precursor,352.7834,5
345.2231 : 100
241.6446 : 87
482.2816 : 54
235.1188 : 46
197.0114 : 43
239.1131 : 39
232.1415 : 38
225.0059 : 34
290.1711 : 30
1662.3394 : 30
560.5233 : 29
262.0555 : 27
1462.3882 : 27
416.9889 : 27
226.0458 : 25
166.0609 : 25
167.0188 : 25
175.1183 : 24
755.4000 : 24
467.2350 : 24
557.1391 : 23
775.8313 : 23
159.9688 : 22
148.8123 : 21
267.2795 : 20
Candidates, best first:
#1 VTHDLLHSYDPHIGR [90%]
PTMs: none
Formula: C78H118N24O23
Mass error: +0.3 ppm
Cleavages seen: 5 of 14
Peak annotations:
345.2231 : 100 "y3"
241.6446 : 87 "y4 2+"
482.2816 : 54 "y4"
235.1188 : 46 "?"
197.0114 : 43 "?"
239.1131 : 39 "?"
232.1415 : 38 "y2"
225.0059 : 34 "?"
290.1711 : 30 "y5 2+"
1662.3394 : 30 "?"
560.5233 : 29 "?"
262.0555 : 27 "?"
1462.3882 : 27 "?"
416.9889 : 27 "?"
226.0458 : 25 "?"
166.0609 : 25 "?"
167.0188 : 25 "?"
175.1183 : 24 "y1"
755.4000 : 24 "?"
467.2350 : 24 "?"
557.1391 : 23 "?"
775.8313 : 23 "?"
159.9688 : 22 "?"
148.8123 : 21 "?"
267.2795 : 20 "?"

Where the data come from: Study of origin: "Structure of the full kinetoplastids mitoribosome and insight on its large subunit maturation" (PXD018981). Organisms in this study: Leishmania tarentolae and Trypanosoma cruzi cruzi. The protease used was trypsin. For these measurements the instrument was Q Exactive.